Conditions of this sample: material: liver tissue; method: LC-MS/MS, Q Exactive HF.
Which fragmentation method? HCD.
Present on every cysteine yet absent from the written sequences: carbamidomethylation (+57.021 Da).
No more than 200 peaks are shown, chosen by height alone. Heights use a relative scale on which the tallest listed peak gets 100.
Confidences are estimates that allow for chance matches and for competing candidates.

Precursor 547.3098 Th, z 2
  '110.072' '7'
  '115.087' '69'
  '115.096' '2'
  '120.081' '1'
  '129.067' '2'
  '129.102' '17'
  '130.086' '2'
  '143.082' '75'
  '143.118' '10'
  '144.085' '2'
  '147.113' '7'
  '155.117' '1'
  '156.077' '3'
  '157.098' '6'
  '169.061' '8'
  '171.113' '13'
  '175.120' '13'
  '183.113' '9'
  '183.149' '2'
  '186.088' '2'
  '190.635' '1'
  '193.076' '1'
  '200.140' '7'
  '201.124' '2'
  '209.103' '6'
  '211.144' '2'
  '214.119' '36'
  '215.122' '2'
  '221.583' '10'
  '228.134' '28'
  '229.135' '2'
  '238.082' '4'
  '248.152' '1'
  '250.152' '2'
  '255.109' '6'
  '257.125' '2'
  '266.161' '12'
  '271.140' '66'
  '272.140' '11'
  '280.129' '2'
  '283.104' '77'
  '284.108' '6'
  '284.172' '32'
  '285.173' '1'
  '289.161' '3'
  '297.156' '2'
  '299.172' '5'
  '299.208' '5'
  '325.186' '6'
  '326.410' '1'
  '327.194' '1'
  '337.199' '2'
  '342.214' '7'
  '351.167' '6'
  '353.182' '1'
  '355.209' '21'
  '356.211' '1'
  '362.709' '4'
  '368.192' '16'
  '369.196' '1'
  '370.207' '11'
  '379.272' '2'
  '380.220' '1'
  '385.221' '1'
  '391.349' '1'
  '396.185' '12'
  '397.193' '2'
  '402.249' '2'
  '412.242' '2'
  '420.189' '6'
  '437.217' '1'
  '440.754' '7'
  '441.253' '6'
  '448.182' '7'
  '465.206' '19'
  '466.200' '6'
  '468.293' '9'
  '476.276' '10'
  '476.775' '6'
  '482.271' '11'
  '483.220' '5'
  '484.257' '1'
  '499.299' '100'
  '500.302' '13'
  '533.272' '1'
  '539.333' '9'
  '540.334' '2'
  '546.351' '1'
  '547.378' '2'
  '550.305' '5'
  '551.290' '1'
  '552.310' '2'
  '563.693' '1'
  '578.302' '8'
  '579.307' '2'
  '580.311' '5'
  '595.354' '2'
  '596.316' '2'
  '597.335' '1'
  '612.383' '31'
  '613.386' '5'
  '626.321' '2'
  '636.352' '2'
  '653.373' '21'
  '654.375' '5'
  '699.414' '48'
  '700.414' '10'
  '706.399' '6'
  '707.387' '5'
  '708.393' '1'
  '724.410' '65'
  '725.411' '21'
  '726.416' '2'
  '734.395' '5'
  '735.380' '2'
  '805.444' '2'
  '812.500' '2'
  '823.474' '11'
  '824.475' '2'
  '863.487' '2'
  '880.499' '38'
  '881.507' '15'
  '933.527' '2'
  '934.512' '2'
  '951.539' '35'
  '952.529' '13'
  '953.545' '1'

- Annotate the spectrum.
  - imm. H, 110.07
- a(1), 115.09
- internal AG, 129.07
- y(1)-H2O, 129.10
- y(1)-NH3, 130.09
- b(1), 143.08
- internal VA-CO, 143.12
- b(1) M+1, 144.09
- y(1), 147.11
- internal GV, 157.10
- internal VA, 171.11
- internal AN, 186.09
- internal AH, 209.10
- b(2), 214.12
- b(2) M+1, 215.12
- internal AGV, 228.13
- internal ANA, 257.13
- y(2)-H2O, 266.16
- b(3), 271.14
- y(2), 284.17
- y(2) M+1, 285.17
- internal NAL, 299.17
- y(6)²⁺, 327.19
- y(3)-H2O, 337.20
- a(4), 342.21
- y(3), 355.21
- y(3) M+1, 356.21
- y(7)²⁺, 362.71
- b(4), 370.21
- y(8)²⁺, 412.24
- y(9)²⁺, 440.75
- y(9)²⁺ M+1, 441.25
- y(4), 468.29
- y(10)²⁺, 476.28
- y(10)²⁺ M+1, 476.78
- y(5), 539.33
- y(5) M+1, 540.33
- b(7), 626.32
- y(6)-NH3, 636.35
- y(6), 653.37
- y(6) M+1, 654.38
- y(7)-NH3, 707.39
- y(7)-NH3 M+1, 708.39
- y(7), 724.41
- y(7) M+1, 725.41
- y(7) M+2, 726.42
- y(8), 823.47
- y(8) M+1, 824.48
- y(9), 880.50
- y(9) M+1, 881.51
- y(10)-NH3, 934.51
- y(10), 951.54

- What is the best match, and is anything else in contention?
  [Carbamyl]-VAGVANALAHK (99%)

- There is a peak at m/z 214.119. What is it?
  The ion observed at m/z 214.119 is b(2). It represents the first 2 residues (VA), charge 1+.

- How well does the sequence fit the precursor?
  The m/z should be 547.3093 in theory, so the error is +1.0 ppm.

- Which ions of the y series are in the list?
  y1, y2, y3, y4, y5, y6, y7, y8, y9 and y10.